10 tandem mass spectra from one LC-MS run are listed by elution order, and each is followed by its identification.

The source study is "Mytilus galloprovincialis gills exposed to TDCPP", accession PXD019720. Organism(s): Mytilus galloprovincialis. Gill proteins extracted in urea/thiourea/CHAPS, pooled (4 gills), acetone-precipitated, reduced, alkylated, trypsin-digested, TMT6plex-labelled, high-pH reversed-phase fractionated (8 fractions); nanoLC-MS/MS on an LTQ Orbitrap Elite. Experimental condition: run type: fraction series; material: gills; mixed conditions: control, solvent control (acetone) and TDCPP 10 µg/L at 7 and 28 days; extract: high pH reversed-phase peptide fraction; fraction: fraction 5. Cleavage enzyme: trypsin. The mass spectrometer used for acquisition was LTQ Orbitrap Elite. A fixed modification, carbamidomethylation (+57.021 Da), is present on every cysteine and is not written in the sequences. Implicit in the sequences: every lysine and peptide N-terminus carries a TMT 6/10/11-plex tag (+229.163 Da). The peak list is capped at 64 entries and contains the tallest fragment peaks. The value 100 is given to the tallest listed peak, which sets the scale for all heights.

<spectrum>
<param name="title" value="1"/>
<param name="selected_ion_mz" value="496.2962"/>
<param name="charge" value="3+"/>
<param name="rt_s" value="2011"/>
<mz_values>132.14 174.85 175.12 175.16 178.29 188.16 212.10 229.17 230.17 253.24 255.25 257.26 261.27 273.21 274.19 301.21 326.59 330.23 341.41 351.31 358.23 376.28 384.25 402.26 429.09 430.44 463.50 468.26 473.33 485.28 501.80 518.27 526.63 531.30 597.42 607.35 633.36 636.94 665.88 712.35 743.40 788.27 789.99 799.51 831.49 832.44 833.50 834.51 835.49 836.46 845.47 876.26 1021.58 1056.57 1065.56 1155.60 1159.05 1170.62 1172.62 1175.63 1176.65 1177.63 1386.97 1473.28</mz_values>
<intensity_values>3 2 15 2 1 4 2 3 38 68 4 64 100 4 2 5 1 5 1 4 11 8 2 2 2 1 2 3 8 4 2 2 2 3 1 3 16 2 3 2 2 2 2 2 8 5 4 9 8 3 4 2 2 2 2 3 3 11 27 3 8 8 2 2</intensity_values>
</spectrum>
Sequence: ATEKNPNVR (90%)
Measured neutral mass: 1485.867 Da; Stretches of unproven order: K4-N5, P6-N7
Peak annotations: 175.12 y1, 230.17 intact tag, 273.21 a1, 274.19 y2, 301.21 b1, 384.25 b2-H2O, 402.26 b2, 468.26 y4-NH3, 485.28 y4, 501.80 b5^2+, 531.30 b3, 607.35 b7^2+

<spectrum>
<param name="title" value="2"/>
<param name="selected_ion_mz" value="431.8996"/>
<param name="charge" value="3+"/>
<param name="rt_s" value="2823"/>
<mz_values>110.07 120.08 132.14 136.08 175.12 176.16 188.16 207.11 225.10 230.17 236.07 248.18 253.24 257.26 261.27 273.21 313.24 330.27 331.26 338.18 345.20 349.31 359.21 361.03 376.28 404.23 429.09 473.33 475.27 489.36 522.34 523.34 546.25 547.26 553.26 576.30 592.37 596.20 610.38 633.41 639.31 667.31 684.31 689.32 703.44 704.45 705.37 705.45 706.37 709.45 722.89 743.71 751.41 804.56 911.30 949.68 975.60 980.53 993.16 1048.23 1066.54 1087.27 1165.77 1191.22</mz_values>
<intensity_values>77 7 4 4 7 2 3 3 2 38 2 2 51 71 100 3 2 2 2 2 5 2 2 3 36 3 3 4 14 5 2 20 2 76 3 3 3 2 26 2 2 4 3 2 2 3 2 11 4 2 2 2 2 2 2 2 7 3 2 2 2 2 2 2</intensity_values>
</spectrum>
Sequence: DSDHSFK (90%)
Measured neutral mass: 1292.677 Da; Stretches of unproven order: S2-D3
Peak annotations: 110.07 immonium H, 120.08 immonium F, 230.17 intact tag, 345.20 b1, 376.28 y1, 404.23 a2, 523.34 y2, 547.26 b3, 592.37 y3-H2O, 610.38 y3, 684.31 b4

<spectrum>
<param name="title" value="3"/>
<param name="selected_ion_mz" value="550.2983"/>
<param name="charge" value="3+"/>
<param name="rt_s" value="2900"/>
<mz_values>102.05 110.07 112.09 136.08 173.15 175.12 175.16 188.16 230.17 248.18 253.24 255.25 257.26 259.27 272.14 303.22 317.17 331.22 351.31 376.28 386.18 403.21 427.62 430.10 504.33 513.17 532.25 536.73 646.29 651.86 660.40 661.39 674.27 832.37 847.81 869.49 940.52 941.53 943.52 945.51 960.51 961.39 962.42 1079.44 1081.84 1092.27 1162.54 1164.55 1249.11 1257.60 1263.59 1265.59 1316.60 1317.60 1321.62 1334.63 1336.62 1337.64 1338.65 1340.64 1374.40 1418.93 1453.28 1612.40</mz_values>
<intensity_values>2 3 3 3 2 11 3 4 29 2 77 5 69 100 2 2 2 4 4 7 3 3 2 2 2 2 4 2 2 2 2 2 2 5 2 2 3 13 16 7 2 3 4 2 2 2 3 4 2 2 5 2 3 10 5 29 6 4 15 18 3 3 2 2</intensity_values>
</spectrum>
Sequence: TKEWNENNR (90%)
Measured neutral mass: 1647.873 Da; Stretches of unproven order: none
Peak annotations: 102.05 immonium E, 112.09 immonium R-NH3, 175.12 y1, 230.17 intact tag, 272.14 y2-NH3, 303.22 a1, 331.22 b1, 386.18 y3-NH3, 403.21 y3, 532.25 y4, 646.29 y5, 832.37 y6, 961.39 y7

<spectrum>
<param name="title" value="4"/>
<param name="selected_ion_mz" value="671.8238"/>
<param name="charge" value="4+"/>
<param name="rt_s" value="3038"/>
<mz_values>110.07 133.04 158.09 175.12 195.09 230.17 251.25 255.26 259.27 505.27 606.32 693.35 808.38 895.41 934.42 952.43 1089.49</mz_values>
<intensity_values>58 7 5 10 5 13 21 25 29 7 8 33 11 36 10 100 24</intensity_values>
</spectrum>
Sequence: FGKDNTENACHGSDSTTSAAR (90%)
Measured neutral mass: 2683.266 Da; Stretches of unproven order: F1-C10, T17-A20
Peak annotations: 110.07 immonium H, 133.04 immonium C(cam), 158.09 y1-NH3, 175.12 y1, 195.09 int. HG, 230.17 intact tag, 505.27 y5, 606.32 y6, 693.35 y7, 808.38 y8, 895.41 y9, 934.42 y10-H2O, 952.43 y10, 1089.49 y11

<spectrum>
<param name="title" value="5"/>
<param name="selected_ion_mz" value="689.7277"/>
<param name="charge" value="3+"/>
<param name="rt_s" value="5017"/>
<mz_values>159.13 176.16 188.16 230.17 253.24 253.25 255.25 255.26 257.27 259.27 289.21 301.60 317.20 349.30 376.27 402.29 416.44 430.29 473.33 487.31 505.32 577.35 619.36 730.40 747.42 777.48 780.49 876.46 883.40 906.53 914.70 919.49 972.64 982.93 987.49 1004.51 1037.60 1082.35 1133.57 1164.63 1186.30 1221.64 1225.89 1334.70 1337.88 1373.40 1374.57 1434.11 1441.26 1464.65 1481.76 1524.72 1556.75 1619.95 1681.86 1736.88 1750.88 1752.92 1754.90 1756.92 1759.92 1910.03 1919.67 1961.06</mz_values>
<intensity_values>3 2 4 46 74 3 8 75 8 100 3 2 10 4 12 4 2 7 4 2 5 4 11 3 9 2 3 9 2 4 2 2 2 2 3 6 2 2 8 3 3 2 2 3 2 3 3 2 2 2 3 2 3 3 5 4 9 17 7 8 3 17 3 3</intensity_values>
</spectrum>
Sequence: SIFKEQEQNEK (99%)
Measured neutral mass: 2066.161 Da; Stretches of unproven order: none
Peak annotations: 230.17 intact tag, 289.21 a1, 317.20 b1, 376.27 y1, 402.29 a2, 430.29 b2, 487.31 y2-H2O, 505.32 y2, 577.35 b3, 619.36 y3, 730.40 y4-NH3, 747.42 y4, 876.46 y5, 987.49 y6-NH3, 1004.51 y6, 1133.57 y7

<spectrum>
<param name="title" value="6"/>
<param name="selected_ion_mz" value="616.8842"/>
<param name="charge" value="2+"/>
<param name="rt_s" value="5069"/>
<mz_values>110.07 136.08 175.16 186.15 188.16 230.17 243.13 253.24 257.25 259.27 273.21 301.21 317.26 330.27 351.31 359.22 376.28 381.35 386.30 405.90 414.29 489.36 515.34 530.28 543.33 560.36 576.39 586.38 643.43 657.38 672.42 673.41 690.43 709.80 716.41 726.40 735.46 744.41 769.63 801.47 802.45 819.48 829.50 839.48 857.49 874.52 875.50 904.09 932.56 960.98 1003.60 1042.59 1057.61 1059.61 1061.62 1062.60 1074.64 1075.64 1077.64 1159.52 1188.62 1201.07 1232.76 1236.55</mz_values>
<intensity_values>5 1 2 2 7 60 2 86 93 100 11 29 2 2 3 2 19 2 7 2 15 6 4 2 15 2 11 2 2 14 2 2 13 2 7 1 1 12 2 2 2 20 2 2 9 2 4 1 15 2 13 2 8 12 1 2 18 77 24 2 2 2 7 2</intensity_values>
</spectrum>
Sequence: AIENSLK (99%)
Measured neutral mass: 1231.754 Da; Stretches of unproven order: none
Peak annotations: 230.17 intact tag, 273.21 a1, 301.21 b1, 376.28 y1, 386.30 a2, 414.29 b2, 489.36 y2, 515.34 a3, 543.33 b3, 576.39 y3, 657.38 b4, 672.42 y4-H2O, 673.41 y4-NH3, 690.43 y4, 716.41 a5, 726.40 b5-H2O, 744.41 b5, 801.47 y5-H2O, 802.45 y5-NH3, 819.48 y5, 829.50 a6, 839.48 b6-H2O, 857.49 b6, 932.56 y6, 1232.76 precursor

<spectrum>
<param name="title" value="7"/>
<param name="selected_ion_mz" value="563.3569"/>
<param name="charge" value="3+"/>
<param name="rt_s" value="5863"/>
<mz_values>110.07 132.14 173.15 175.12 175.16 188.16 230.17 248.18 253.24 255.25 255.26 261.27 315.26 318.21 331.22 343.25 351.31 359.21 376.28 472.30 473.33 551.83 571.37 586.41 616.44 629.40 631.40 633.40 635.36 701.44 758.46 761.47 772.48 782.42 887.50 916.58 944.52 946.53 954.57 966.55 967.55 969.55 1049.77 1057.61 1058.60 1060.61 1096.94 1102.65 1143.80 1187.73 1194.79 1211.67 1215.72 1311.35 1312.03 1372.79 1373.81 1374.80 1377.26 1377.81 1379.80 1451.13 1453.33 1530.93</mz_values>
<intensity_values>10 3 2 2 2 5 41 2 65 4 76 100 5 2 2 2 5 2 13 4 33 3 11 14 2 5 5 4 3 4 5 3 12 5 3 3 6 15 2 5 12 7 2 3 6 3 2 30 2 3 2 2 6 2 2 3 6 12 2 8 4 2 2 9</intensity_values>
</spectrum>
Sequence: TKLDADLPK (99%)
Measured neutral mass: 1687.049 Da; Stretches of unproven order: K2-L3
Peak annotations: 230.17 intact tag, 331.22 b1, 376.28 y1, 473.33 y2, 551.83 b6^2+, 586.41 y3, 701.44 y4, 772.48 y5, 887.50 y6, 916.58 b4, 1102.65 b6, 1215.72 b7

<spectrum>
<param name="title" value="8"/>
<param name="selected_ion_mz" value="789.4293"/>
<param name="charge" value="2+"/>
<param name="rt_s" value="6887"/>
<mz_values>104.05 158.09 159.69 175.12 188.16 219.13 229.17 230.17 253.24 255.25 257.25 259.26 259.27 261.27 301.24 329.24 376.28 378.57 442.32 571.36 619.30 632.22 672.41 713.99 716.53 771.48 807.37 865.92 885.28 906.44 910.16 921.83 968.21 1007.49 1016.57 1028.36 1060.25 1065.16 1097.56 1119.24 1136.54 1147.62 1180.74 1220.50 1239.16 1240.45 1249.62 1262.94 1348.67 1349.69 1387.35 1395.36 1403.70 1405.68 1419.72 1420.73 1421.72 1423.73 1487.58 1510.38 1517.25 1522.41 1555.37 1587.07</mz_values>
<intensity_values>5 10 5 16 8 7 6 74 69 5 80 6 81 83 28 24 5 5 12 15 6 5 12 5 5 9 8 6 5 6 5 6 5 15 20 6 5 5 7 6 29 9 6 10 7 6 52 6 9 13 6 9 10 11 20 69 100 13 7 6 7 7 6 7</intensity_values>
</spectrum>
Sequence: VIETVTSGMQQR (99%)
Measured neutral mass: 1576.844 Da; Stretches of unproven order: T6-S7
Peak annotations: 104.05 immonium M, 158.09 y1-NH3, 175.12 y1, 230.17 intact tag, 301.24 a1, 329.24 b1, 442.32 b2, 571.36 b3, 619.30 y5, 672.41 b4, 771.48 b5, 807.37 y7, 906.44 y8, 1007.49 y9, 1016.57 b8, 1136.54 y10, 1147.62 b9, 1249.62 y11

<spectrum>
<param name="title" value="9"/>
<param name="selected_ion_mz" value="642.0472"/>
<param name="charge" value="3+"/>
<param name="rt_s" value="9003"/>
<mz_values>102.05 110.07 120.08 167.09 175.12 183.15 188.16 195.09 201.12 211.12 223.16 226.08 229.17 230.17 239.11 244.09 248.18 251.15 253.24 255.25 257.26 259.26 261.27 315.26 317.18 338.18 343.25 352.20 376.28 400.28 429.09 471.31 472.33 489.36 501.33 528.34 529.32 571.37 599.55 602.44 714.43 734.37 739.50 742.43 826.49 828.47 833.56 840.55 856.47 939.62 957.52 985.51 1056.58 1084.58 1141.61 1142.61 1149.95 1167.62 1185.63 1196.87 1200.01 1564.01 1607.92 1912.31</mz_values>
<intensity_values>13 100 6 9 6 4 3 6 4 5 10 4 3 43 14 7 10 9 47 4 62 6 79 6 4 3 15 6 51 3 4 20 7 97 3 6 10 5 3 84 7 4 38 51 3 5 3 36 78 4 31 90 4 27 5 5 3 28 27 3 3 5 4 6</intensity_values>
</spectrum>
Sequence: LQGDVNEVTHLLK (99%)
Measured neutral mass: 1923.120 Da; Stretches of unproven order: D4-V5
Peak annotations: 102.05 immonium E, 110.07 immonium H, 201.12 int. VT, 211.12 int. TH-CO, 223.16 int. HL-CO, 226.08 int. NE-H2O, 230.17 intact tag, 239.11 int. TH, 244.09 int. NE, 251.15 int. HL, 315.26 a1, 338.18 int. VTH, 343.25 b1, 352.20 int. THL, 376.28 y1, 471.31 b2, 489.36 y2, 528.34 b3, 602.44 y3, 714.43 a5, 739.50 y4, 742.43 b5, 828.47 a6, 840.55 y5, 856.47 b6, 939.62 y6, 957.52 a7, 985.51 b7, 1056.58 a8, 1084.58 b8, 1167.62 b9-H2O, 1185.63 b9

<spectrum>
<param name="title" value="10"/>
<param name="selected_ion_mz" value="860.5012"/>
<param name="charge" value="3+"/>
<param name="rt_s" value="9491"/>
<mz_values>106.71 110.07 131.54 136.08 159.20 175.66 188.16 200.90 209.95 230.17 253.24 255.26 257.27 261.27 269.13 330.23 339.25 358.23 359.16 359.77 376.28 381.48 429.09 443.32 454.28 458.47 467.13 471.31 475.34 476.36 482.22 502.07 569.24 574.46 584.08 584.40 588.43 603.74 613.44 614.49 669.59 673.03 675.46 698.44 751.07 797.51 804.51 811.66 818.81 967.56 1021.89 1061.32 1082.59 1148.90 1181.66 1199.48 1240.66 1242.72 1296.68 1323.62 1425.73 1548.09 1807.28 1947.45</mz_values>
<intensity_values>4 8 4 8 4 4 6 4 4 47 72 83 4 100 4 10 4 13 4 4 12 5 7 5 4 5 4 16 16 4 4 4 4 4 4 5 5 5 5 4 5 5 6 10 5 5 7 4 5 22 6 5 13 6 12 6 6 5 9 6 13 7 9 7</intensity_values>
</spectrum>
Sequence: QILNVKEDVDYESLVK (99%)
Measured neutral mass: 2578.482 Da; Stretches of unproven order: none
Peak annotations: 136.08 immonium Y, 230.17 intact tag, 330.23 a1, 358.23 b1, 376.28 y1, 443.32 a2, 454.28 b2-NH3, 471.31 b2, 475.34 y2, 584.40 b3, 588.43 y3, 675.46 y4, 698.44 b4, 797.51 b5, 804.51 y5, 967.56 y6, 1082.59 y7, 1181.66 y8, 1296.68 y9, 1425.73 y10